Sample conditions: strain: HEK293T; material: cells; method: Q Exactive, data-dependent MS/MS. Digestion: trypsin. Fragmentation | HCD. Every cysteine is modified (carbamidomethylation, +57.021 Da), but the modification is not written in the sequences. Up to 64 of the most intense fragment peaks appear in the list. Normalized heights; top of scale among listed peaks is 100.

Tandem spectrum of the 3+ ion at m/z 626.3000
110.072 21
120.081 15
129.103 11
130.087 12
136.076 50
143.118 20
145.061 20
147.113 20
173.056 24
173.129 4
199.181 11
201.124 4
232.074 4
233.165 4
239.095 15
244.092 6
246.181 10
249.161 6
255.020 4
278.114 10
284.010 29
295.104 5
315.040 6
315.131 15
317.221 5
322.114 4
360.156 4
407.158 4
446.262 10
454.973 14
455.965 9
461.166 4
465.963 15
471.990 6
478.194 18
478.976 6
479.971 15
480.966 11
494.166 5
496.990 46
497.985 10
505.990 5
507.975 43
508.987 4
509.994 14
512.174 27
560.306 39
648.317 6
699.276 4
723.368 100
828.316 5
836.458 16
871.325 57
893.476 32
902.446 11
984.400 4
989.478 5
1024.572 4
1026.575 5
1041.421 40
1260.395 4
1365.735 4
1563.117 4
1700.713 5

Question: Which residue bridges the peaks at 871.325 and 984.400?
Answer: Subtraction gives 113.075, which matches the residue mass of leucine or isoleucine (L/I) (113.084).

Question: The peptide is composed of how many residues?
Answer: 16 residues in total.

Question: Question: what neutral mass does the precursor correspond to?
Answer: From (m/z − 1.00728) × 3 we get 1875.878 Da.

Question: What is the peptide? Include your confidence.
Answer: [Carbamyl]-EDSHPFDLGLYNEAVK
Confidence: strong, 90%

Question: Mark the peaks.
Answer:
y6 723.368
b7 871.325
Imm-Y 136.076
b9 1041.421
y5 560.306
y8 893.476
b4 512.174
b1 173.056
Imm-H 110.072
a1 145.061
y1 147.113
internal-YNEA 478.194
y7 836.458
Imm-F 120.081
internal-NEA 315.131
y1-NH3 130.087
y1-H2O 129.103
y4 446.262
internal-YN 278.114
y2 246.181
internal-NE 244.092
b4-H2O 494.166
y3 317.221
internal-YNE 407.158
b8 984.400
internal-PFD 360.156

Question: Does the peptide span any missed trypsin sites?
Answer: No missed cleavages.

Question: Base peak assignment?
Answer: The signal at m/z 723.368 is annotated y6: the last 6 residues (YNEAVK), charge 1+.

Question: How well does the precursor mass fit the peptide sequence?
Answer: The calculated m/z equals 626.2952; accordingly, the error equals +7.6 ppm.

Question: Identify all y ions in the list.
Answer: y1, y2, y3, y4, y5, y6, y7 and y8.